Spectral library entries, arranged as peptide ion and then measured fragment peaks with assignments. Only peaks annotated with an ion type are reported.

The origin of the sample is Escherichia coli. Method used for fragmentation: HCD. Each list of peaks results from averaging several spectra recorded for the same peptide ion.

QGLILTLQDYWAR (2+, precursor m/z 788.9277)
136.07/172[Imm-Y] 159.09/209[Imm-W] 168.08/216[b2-H2O] 175.12/108[y1] 186.09/343[b2]
282.14/176[b3-NH3] 299.17/991[b3] 395.23/109[b4-NH3] 412.25/143[b4] 432.23/158[y3]
595.29/384[y4] 710.32/163[y5] 780.42/326[prec-NH3^2+] 838.37/417[y6] 951.45/366[y7]
1052.51/999[y8] 1165.59/857[y9] 1278.67/375[y10] 1279.67/404[y10 M+1]
Posterior probability: 0.99

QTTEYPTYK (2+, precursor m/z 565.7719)
129.10/552[y1-H2O] 130.09/360[y1-NH3] 136.08/711[Imm-Y] 147.11/527[y1] 171.11/110[internal PT-CO]
181.10/155[internal PT-H2O] 185.09/340[internal TT-H2O] 199.11/156[internal PT] 202.12/104[a2] 203.10/138[internal TT]
212.10/230[b2-H2O] 213.09/215[b2-NH3] 230.11/96[b2] 231.10/241[internal TE] 292.17/105[y2-H2O]
310.18/567[y2] 411.22/187[y3] 442.19/199[b4-H2O] 490.27/166[y4-H2O] 508.28/999[y4]
556.77/238[prec-H2O^2+] 605.26/281[b5-H2O] 671.34/473[y5] 782.37/107[y6-H2O] 800.38/130[y6]
901.43/208[y7]
Posterior probability: 0.99